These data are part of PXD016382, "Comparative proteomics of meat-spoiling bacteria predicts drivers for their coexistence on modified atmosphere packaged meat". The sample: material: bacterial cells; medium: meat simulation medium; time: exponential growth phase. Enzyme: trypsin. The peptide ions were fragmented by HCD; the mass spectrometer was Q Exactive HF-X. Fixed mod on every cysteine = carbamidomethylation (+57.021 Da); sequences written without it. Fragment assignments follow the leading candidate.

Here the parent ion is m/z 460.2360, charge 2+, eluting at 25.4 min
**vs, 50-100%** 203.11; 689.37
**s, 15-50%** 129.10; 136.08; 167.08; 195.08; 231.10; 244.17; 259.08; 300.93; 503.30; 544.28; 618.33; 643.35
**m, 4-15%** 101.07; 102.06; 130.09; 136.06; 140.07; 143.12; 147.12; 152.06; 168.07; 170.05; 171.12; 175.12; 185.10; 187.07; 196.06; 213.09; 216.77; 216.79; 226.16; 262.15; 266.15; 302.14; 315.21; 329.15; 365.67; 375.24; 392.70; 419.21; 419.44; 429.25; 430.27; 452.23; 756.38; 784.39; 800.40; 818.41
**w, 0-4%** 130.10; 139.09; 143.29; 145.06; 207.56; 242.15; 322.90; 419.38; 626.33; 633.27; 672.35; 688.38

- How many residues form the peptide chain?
  Number of residues: 8.

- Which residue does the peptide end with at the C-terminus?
  Arginine [R].

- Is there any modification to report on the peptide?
  Negative.

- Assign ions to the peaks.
  imm. Q 101.07, imm. E 102.06, y1+ 175.12, internal-AD 187.07, a2+ 203.11, b2-H2O+ 213.09, b2+ 231.10, internal-QL 242.15, y2+ 262.15, b3+ 302.14, y3+ 375.24, y4+ 503.30, y5+ 618.33, y6+ 689.37, y7-H2O+ 800.40, y7+ 818.41

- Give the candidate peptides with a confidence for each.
  TEADQLSR
Est. probability: 99%
Probable second peptide in the scan: EM(ox)VDNAPK, 2+, precursor 460.22. Ions: y1+ 147.12, y2+ 244.17, y3+ 315.21, y4+ 429.25, y5+ 544.28, y6+ 643.35